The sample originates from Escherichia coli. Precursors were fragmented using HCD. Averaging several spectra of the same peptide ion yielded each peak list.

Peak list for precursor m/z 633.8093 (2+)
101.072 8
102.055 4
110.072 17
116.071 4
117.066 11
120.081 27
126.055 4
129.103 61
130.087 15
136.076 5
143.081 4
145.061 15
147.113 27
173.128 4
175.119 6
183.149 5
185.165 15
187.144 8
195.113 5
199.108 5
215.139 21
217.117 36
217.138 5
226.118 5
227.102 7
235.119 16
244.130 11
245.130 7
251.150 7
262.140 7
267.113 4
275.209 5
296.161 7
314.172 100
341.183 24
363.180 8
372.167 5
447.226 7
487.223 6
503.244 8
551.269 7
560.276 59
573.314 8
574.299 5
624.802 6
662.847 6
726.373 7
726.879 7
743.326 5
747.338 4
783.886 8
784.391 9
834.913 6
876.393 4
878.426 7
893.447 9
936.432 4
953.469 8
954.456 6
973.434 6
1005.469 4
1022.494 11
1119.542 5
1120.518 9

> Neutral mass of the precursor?
The calculation (m/z − 1.00728) × 2 returns 1265.604 Da.

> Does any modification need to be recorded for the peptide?
None.

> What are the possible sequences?
FPEYRAPGSDK, probability 99%

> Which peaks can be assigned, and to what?
ion	m/z
imm(E)	102.055
imm(F)	120.081
y1-H2O+	129.103
y1-NH3+	130.087
imm(Y)	136.076
y1+	147.113
a2+	217.138
int. APG	226.118
y2-H2O+	244.130
b2+	245.130
y2+	262.140
y8++	447.226
y5+	503.244
y10-H2O++	551.269
y10++	560.276
parent-H2O++	624.802
b6-NH3+	747.338
y8+	893.447
b9+	1005.469
y9+	1022.494
y10+	1119.542
b10+	1120.518

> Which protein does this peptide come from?
Formate dehydrogenase-O major subunit (fdoG, P32176), residues 110 to 120.

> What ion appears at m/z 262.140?
m/z 262.140 is assigned as y2+, that is, the last 2 residues (DK), charge 1+.

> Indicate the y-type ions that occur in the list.
y1, y2, y5, y8, y9 and y10.

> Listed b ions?
b2, b9 and b10.